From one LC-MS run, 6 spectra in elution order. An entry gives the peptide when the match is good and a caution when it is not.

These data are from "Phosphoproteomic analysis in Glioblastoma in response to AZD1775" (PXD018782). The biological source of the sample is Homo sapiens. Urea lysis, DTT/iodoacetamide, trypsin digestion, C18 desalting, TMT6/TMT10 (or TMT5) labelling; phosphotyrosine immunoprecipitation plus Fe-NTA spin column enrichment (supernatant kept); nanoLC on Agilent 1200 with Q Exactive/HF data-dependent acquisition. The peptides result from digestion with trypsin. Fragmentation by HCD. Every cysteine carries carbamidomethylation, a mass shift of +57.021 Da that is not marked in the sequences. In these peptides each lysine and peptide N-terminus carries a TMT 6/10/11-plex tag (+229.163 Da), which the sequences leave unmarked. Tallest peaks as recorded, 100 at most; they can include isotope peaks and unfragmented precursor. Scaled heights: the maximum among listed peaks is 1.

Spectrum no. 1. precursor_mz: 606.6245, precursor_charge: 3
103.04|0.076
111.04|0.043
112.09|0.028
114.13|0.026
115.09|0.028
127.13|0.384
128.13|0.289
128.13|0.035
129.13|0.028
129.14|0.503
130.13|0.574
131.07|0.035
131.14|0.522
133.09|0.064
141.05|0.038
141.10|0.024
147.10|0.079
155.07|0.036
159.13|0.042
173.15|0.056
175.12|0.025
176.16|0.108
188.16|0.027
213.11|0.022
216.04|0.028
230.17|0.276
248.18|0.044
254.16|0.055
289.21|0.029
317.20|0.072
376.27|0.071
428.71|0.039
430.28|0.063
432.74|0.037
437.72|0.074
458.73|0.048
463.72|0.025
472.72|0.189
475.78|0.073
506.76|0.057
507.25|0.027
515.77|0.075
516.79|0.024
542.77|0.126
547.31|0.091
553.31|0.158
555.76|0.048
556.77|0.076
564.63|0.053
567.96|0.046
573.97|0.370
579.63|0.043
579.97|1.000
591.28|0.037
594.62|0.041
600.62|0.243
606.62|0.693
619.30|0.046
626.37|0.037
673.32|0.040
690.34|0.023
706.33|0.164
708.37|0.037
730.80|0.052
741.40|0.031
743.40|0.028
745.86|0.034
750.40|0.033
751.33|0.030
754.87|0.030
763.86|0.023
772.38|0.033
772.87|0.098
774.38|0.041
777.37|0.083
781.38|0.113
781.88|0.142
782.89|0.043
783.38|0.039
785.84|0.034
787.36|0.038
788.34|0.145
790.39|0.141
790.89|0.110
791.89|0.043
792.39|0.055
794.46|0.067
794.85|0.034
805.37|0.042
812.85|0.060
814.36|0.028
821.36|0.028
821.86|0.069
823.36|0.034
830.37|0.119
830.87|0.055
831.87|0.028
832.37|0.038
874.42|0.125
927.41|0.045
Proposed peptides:
1) SLY(+79.97)DRPASY(+79.97)K (99%)
PTMs: phosphorylation on Y3 and phosphorylation on Y9 | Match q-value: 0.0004 | Source protein: Platelet-derived growth factor receptor alpha (PDGFRA, P16234)
Assignments: 376.27 is y1; 619.30 is y2; 706.33 is y3; 777.37 is y4; 874.42 is y5; 437.72 is y5²⁺; 515.77 is y6²⁺; 751.33 is y9²⁺; 317.20 is b1; 430.28 is b2; 673.32 is b3; 788.34 is b4; 472.72 is b5²⁺; 556.77 is b7²⁺; 428.71 is y5-H2O²⁺; 506.76 is y6-H2O²⁺; 507.25 is y6-NH3²⁺; 927.41 is b5-NH3; 463.72 is b5-H2O²⁺; 591.28 is b8-H2O²⁺; 289.21 is a1; 573.97 is precursor-H3PO4³⁺; 600.62 is precursor-H2O³⁺; 606.62 is precursor³⁺; 112.09 is imm. R-NH3; 216.04 is imm. Y(ph); 230.17 is tag ion; 127.13 is reporter; 128.13 is reporter; 128.13 is reporter; 129.13 is reporter; 129.14 is reporter; 130.13 is reporter; 131.14 is reporter

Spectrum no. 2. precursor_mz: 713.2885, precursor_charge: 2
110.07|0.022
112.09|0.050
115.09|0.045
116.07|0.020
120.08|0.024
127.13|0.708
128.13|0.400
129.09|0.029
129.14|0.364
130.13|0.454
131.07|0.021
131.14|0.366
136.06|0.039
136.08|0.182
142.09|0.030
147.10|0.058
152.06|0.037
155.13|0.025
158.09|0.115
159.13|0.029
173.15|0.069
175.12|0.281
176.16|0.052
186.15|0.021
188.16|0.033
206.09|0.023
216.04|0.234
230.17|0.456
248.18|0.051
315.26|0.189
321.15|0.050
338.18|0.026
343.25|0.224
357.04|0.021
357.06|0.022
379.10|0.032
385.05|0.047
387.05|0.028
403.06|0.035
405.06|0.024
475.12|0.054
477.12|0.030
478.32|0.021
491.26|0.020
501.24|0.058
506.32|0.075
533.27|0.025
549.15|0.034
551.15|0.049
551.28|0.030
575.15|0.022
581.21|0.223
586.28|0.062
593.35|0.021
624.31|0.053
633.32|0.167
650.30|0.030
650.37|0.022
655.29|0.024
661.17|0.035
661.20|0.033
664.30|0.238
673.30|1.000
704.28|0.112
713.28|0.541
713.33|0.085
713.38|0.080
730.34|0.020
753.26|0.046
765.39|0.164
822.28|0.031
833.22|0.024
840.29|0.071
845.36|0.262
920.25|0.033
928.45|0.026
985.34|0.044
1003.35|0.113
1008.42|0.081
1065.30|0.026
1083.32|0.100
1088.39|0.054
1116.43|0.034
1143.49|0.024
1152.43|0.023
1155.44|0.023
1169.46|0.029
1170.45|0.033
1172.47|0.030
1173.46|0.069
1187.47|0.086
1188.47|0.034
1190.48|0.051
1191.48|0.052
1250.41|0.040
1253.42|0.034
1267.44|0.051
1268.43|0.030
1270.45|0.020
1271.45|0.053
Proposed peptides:
1) IY(+79.97)SGDY(+79.97)YR (70%)
2) LY(+79.97)SGDY(+79.97)YR (25%)
3) IY(+79.97)SGDYY(+79.97)R (5%)
Assignments under the best match: 175.12 is y1; 338.18 is y2; 581.21 is y3; 753.26 is y5; 840.29 is y6; 1083.32 is y7; 343.25 is b1; 586.28 is b2; 730.34 is b4; 845.36 is b5; 1088.39 is b6; 158.09 is y1-NH3; 321.15 is y2-NH3; 822.28 is y6-H2O; 1065.30 is y7-H2O; 315.26 is a1; 664.30 is precursor-H3PO4²⁺; 704.28 is precursor-H2O²⁺; 713.28 is precursor²⁺; 112.09 is imm. R-NH3; 136.08 is imm. Y; 216.04 is imm. Y(ph); 230.17 is tag ion; 127.13 is reporter; 128.13 is reporter; 129.14 is reporter; 130.13 is reporter; 131.14 is reporter

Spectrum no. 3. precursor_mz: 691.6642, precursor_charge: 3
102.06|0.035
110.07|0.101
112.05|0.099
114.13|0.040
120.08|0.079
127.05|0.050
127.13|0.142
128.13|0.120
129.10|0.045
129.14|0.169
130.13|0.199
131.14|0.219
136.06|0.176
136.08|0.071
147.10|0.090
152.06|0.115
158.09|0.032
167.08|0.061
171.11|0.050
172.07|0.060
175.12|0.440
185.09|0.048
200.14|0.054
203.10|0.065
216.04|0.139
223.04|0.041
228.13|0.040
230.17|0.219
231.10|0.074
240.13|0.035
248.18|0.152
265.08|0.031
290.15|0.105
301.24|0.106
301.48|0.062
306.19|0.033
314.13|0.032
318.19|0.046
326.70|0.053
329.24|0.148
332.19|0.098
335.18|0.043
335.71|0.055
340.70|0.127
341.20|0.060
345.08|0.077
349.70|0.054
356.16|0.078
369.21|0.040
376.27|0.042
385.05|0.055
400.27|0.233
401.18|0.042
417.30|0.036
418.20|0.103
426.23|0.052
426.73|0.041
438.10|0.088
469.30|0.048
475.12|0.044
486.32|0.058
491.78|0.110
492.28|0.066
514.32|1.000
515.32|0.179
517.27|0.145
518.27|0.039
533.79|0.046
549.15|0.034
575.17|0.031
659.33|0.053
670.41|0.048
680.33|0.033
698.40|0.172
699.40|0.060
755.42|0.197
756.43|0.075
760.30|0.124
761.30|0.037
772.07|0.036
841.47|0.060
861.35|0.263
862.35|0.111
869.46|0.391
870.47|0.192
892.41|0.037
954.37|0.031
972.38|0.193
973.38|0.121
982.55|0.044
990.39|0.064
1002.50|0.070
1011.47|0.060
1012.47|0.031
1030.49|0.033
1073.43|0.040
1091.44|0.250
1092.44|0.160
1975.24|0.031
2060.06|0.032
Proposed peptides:
1) VANPSGNLTETY(+79.97)VQDR (99%)
PTMs: phosphorylation on Y12 | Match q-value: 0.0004 | Source protein: Filamin-A (FLNA, P21333)
Assignments: 175.12 is y1; 290.15 is y2; 418.20 is y3; 517.27 is y4; 760.30 is y5; 861.35 is y6; 990.39 is y7; 1091.44 is y8; 329.24 is b1; 400.27 is b2; 514.32 is b3; 698.40 is b5; 755.42 is b6; 869.46 is b7; 982.55 is b8; 158.09 is y1-NH3; 401.18 is y3-NH3; 972.38 is y7-H2O; 1073.43 is y8-H2O; 301.24 is a1; 486.32 is a3; 670.41 is a5; 841.47 is a7; 167.08 is PS-H2O internal; 172.07 is GN internal; 185.09 is PS internal; 200.14 is NL-CO internal; 203.10 is TE-CO internal; 228.13 is NL internal; 231.10 is TE internal; 345.08 is TY(+79.97) internal; 356.16 is NPSG internal; 575.17 is TETY(+79.97) internal; 102.06 is imm. E; 136.08 is imm. Y; 216.04 is imm. Y(ph); 230.17 is tag ion; 127.13 is reporter; 128.13 is reporter; 129.14 is reporter; 130.13 is reporter; 131.14 is reporter; 515.32 is b3+i; 518.27 is y4+i; 699.40 is b5+i; 756.43 is b6+i; 761.30 is y5+i; 862.35 is y6+i; 870.47 is b7+i; 973.38 is y7-H2O+i; 1092.44 is y8+i

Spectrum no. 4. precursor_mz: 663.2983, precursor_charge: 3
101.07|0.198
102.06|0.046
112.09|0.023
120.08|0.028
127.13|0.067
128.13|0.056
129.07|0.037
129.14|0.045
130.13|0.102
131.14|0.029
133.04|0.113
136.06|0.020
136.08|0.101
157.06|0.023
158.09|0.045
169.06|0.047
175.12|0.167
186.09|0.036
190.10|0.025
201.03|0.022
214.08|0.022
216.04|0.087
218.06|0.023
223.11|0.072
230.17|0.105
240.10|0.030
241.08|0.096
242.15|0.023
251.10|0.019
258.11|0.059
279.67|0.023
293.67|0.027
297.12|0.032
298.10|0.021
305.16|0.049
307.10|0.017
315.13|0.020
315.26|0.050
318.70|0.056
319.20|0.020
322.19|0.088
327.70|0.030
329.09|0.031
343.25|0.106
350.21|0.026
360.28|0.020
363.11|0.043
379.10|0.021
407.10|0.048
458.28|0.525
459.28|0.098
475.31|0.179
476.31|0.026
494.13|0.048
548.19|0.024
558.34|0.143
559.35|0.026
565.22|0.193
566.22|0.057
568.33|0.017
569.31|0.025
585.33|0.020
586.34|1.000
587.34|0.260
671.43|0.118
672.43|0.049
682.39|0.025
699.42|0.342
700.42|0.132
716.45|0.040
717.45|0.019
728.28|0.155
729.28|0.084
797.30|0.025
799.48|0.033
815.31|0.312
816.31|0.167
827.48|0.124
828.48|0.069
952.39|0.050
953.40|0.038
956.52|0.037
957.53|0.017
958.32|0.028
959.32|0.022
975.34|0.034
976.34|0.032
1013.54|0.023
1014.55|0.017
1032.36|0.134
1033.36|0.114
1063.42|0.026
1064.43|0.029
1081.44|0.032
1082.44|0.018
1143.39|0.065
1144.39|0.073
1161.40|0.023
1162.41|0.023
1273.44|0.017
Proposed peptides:
1) IDQLQEGCSYY(+79.97)FR (98%)
PTMs: phosphorylation on Y11 | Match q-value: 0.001 | Source protein: Titin (TTN, Q8WZ42)
Assignments: 175.12 is y1; 322.19 is y2; 565.22 is y3; 728.28 is y4; 815.31 is y5; 975.34 is y6; 1032.36 is y7; 1161.40 is y8; 343.25 is b1; 458.28 is b2; 586.34 is b3; 699.42 is b4; 827.48 is b5; 956.52 is b6; 1013.54 is b7; 158.09 is y1-NH3; 305.16 is y2-NH3; 548.19 is y3-NH3; 797.30 is y5-H2O; 958.32 is y6-NH3; 1143.39 is y8-H2O; 568.33 is b3-H2O; 569.31 is b3-NH3; 682.39 is b4-NH3; 315.26 is a1; 558.34 is a3; 671.43 is a4; 799.48 is a5; 218.06 is GC internal; 223.11 is SY-CO internal; 240.10 is QE-H2O internal; 242.15 is QL internal; 251.10 is SY internal; 258.11 is QE internal; 297.12 is QEG-H2O internal; 315.13 is QEG internal; 379.10 is YY(+79.97)-CO internal; 407.10 is YY(+79.97) internal; 494.13 is SYY(+79.97) internal; 101.07 is imm. Q; 102.06 is imm. E; 112.09 is imm. R-NH3; 120.08 is imm. F; 133.04 is imm. C(cam); 136.08 is imm. Y; 216.04 is imm. Y(ph); 230.17 is tag ion; 127.13 is reporter; 128.13 is reporter; 129.14 is reporter; 130.13 is reporter; 131.14 is reporter; 459.28 is b2+i; 559.35 is a3+i; 566.22 is y3+i; 587.34 is b3+i; 672.43 is a4+i; 700.42 is b4+i; 729.28 is y4+i; 816.31 is y5+i; 828.48 is b5+i; 957.53 is b6+i; 959.32 is y6-NH3+i; 976.34 is y6+i; 1014.55 is b7+i; 1033.36 is y7+i; 1144.39 is y8-H2O+i; 1162.41 is y8+i

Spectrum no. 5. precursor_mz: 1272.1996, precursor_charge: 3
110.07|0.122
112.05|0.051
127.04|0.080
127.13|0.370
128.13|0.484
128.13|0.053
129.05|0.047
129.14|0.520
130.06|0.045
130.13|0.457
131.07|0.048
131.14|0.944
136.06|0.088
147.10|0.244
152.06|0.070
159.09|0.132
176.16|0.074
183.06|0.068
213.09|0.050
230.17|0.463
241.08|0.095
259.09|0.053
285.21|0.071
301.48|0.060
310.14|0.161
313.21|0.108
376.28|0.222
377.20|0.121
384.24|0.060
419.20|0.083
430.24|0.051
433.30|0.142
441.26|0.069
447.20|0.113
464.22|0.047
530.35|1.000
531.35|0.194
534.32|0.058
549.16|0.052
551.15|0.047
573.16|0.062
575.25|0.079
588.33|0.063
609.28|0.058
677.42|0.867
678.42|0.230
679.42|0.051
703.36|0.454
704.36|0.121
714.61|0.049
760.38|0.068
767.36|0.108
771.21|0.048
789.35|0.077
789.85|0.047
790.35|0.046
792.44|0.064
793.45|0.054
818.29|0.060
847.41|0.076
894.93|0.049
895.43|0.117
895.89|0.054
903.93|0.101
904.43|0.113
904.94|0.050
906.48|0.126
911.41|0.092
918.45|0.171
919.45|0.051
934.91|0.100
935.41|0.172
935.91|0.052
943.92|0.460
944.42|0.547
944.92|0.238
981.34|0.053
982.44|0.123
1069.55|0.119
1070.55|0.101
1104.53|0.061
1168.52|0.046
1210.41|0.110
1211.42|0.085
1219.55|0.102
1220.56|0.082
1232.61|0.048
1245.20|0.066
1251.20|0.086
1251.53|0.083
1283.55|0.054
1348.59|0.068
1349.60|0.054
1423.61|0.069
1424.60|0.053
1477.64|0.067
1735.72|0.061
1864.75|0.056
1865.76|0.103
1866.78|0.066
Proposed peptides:
1) M(+15.99)AGFDGSAWDEEEEEPPDHQY(+79.97)YNDFPGK (95%)
PTMs: oxidation on M1 and phosphorylation on Y21 | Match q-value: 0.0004 | Source protein: SHC-transforming protein 1 (SHC1, P29353)
Assignments: 376.28 is y1; 433.30 is y2; 530.35 is y3; 677.42 is y4; 792.44 is y5; 906.48 is y6; 1069.55 is y7; 789.35 is y10²⁺; 943.92 is y13²⁺; 377.20 is b1; 767.36 is b5; 911.41 is b7; 982.44 is b8; 1168.52 is b9; 1283.55 is b10; 1423.61 is y9-NH3; 934.91 is y13-H2O²⁺; 935.41 is y13-NH3²⁺; 384.24 is b2-CH4SO; 441.26 is b3-CH4SO; 588.33 is b4-CH4SO; 703.36 is b5-CH4SO; 760.38 is b6-CH4SO; 847.41 is b7-CH4SO; 918.45 is b8-CH4SO; 1104.53 is b9-CH4SO; 1219.55 is b10-CH4SO; 1348.59 is b11-CH4SO; 1477.64 is b12-CH4SO; 1735.72 is b14-CH4SO; 1864.75 is b15-CH4SO; 213.09 is PD internal; 241.08 is EE-H2O internal; 259.09 is EE internal; 310.14 is PPD internal; 447.20 is PPDH internal; 575.25 is PPDHQ internal; 818.29 is PPDHQY(+79.97) internal; 110.07 is imm. H; 159.09 is imm. W; 230.17 is tag ion; 127.13 is reporter; 128.13 is reporter; 128.13 is reporter; 129.14 is reporter; 130.13 is reporter; 131.14 is reporter; 531.35 is y3+i; 678.42 is y4+i; 679.42 is y4+2i; 704.36 is b5-CH4SO+i; 789.85 is y10²⁺+i; 790.35 is y10²⁺+2i; 793.45 is y5+i; 919.45 is b8-CH4SO+i; 935.91 is y13-NH3²⁺+i; 944.42 is y13²⁺+i; 944.92 is y13²⁺+2i; 1070.55 is y7+i; 1220.56 is b10-CH4SO+i; 1349.60 is b11-CH4SO+i; 1424.60 is y9-NH3+i; 1865.76 is b15-CH4SO+i; 1866.78 is b15-CH4SO+2i

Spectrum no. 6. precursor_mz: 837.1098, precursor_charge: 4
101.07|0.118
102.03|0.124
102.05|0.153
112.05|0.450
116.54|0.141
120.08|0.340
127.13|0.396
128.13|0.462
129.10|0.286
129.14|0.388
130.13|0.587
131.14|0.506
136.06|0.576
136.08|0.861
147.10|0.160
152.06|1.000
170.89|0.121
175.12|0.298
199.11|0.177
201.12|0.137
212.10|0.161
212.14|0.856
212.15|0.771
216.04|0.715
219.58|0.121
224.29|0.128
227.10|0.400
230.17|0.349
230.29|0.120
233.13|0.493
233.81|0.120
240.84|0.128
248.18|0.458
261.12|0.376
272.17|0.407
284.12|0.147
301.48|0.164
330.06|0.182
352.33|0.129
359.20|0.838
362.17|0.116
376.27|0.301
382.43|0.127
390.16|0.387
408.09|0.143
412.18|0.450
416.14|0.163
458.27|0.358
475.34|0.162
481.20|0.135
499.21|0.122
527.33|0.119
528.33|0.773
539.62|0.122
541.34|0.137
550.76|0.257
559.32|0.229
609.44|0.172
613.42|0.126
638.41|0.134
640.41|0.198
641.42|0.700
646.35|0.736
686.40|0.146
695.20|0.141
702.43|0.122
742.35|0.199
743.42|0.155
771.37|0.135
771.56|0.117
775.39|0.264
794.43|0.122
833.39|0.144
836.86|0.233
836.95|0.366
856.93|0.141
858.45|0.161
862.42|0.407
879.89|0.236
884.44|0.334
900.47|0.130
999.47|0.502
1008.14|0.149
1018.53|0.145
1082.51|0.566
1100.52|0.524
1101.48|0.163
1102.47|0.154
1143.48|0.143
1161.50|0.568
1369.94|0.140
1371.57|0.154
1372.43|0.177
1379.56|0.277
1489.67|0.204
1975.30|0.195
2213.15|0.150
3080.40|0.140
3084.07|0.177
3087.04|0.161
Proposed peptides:
1) GIQLY(+79.97)DTPYEPEGQSVDS(+79.97)DSESTVSPR (95%)
PTMs: phosphorylation on Y5 and phosphorylation on S18 | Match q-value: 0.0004 | Source protein: SH2 domain-containing adapter protein B (SHB, Q15464)
Assignments: 175.12 is y1; 272.17 is y2; 359.20 is y3; 458.27 is y4; 559.32 is y5; 646.35 is y6; 775.39 is y7; 862.42 is y8; 528.33 is b3; 641.42 is b4; 884.44 is b5; 999.47 is b6; 1100.52 is b7; 1489.67 is b10; 1161.50 is y11-H3PO4; 879.89 is y17-H3PO4²⁺; 1082.51 is b7-H2O; 613.42 is a4; 284.12 is PEG internal; 362.17 is TPY internal; 390.16 is PYE internal; 412.18 is PEGQ internal; 499.21 is PEGQS internal; 101.07 is imm. Q; 102.05 is imm. E; 136.08 is imm. Y; 216.04 is imm. Y(ph); 230.17 is tag ion; 127.13 is reporter; 128.13 is reporter; 129.14 is reporter; 130.13 is reporter; 131.14 is reporter